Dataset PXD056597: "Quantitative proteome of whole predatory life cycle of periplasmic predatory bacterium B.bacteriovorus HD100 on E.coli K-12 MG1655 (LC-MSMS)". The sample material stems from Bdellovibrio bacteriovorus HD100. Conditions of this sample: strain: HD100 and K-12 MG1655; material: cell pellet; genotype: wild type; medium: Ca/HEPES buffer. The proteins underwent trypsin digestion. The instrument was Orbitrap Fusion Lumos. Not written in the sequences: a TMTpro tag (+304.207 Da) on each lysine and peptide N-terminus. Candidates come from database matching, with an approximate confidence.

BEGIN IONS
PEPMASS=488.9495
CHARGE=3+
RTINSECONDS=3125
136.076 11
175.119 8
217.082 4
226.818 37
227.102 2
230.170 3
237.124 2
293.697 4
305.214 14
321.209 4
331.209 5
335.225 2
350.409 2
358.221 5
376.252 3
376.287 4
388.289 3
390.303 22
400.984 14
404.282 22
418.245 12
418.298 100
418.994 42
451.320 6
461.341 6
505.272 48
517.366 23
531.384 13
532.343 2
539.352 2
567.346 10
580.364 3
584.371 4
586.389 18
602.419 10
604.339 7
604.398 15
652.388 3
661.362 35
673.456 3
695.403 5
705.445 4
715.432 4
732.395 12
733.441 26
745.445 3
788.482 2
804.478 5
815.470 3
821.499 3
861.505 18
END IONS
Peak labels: 175.119 is y1+ +R, 331.209 is y3+ +GV, 505.272 is y5+ +SS, 604.339 is y6+ +V, 661.362 is y7+ +G, 732.395 is y8+ +A, 418.298 is b1+ +I, 517.366 is b2+ +V, 604.398 is b3+ +S, 733.441 is b4+ +E, 804.478 is b5+ +A, 861.505 is b6+ +G, 586.389 is b3-H2O+, 715.432 is b4-H2O+, 390.303 is a1+, 705.445 is a4+, 217.082 is int(SE), 305.214 is cleaved tag
Sequences that fit: {"IVSEAGVSSGVR": "99%"}
Mods: only the fixed ones | Formula: C56[13C]7H110N16[15N]2O21 | Error: -0.1 ppm | Matched intensity: 59% | Bonds covered: 9 of 11 | Species: Bdellovibrio bacteriovorus | Order not fixed by the main ion series: G10-V11